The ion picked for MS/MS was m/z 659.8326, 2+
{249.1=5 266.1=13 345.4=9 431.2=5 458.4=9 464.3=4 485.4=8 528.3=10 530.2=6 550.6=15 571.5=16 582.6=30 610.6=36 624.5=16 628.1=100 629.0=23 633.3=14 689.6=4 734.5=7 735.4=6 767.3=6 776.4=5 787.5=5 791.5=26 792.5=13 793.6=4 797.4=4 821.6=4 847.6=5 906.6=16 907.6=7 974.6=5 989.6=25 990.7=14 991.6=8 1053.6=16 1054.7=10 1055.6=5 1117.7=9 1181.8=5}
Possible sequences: {"HQM[+15.9949]DGYLLLGR": 0.99}
Modifications: oxidation on M3 | Formula: C57H91N17O17S | Cleavages seen: 8 of 10 | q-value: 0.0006 | Observed mass: 1317.651 Da | Order taken from the database: L9-R11
Peak assignments: 249.1 [b2-NH3] | 266.1 [b2] | 345.4 [y3] | 431.2 [b7 2+] | 458.4 [y4] | 528.3 [b4] | 571.5 [y5] | 582.6 [y10-H2O 2+] | 734.5 [y6] | 791.5 [y7] | 792.5 [y7 isotope] | 906.6 [y8] | 907.6 [y8 isotope] | 974.6 [b8] | 1053.6 [y9] | 1054.7 [y9 isotope] | 1181.8 [y10]

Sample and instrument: Sample source (organism): Arabidopsis thaliana. Proteins were cut into peptides with trypsin. Instrument | LTQ Orbitrap Velos. Fragment tolerance: 0.5 m/z.